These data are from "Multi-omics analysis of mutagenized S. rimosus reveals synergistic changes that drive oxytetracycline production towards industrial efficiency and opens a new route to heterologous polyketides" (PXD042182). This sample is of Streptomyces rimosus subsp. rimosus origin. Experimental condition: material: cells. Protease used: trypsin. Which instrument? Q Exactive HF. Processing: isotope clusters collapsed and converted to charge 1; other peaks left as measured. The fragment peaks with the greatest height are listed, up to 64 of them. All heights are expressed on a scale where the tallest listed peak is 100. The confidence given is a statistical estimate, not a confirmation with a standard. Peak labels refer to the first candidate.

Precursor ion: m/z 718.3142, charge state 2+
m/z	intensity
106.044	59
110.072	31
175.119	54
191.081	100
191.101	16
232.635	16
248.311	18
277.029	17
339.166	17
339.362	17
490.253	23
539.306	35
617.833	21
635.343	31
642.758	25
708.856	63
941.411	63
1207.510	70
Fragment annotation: 110.072 imm H; 175.119 y1; 539.306 y5; 941.411 y9; 1207.510 y11
Rank 1: VEHEGDDDHGVAR (prob. 0.90)
Elemental formula: C57H86N20O24
Monoisotopic mass: 1434.6124 Da
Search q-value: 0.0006